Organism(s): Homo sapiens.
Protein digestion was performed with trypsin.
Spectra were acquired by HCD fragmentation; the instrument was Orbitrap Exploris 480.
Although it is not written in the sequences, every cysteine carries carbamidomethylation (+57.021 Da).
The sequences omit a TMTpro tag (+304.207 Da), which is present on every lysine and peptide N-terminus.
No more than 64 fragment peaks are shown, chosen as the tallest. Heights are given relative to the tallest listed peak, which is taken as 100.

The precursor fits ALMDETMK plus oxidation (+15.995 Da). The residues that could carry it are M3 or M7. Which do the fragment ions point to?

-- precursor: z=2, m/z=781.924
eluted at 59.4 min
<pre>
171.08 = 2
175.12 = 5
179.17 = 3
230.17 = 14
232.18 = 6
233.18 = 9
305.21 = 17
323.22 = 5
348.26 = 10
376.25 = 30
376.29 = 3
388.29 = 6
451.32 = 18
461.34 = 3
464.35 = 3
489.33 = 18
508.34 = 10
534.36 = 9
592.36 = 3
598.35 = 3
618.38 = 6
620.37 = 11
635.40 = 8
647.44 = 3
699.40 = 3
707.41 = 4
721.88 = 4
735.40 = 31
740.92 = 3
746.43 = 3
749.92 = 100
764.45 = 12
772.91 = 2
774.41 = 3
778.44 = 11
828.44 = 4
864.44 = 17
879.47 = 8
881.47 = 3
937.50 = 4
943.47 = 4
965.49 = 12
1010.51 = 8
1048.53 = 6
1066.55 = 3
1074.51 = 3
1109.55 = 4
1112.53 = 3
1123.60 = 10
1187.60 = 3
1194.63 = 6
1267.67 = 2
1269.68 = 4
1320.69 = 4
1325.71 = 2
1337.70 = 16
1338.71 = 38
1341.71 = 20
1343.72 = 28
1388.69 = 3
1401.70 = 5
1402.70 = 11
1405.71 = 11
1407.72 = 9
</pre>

Localization to M7 is in line with b4 at 735.40, b5 at 864.44 and b6 at 965.49; localization to M3 is not. Modification site M7, peptide ALMDETM[Oxidation]K.

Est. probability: 0.99
Fragment assignments: cleaved tag at 305.21 | a1 at 348.26 | b1 at 376.25 | y1 at 451.32 | a2 at 461.34 | b2 at 489.33 | y2-CH4SO at 534.36 | y2 at 598.35 | b3 at 620.37 | y3-CH4SO at 635.40 | y3 at 699.40 | a4 at 707.41 | b4 at 735.40 | precursor-CH4SO^2 at 749.92 | y4-CH4SO at 764.45 | precursor-H2O^2 at 772.91 | y4 at 828.44 | b5 at 864.44 | y5-CH4SO at 879.47 | a6 at 937.50 | y5 at 943.47 | b6 at 965.49 | y6-CH4SO at 1010.51 | b7-CH4SO at 1048.53 | y6 at 1074.51 | b7 at 1112.53 | y7-CH4SO at 1123.60 | y7 at 1187.60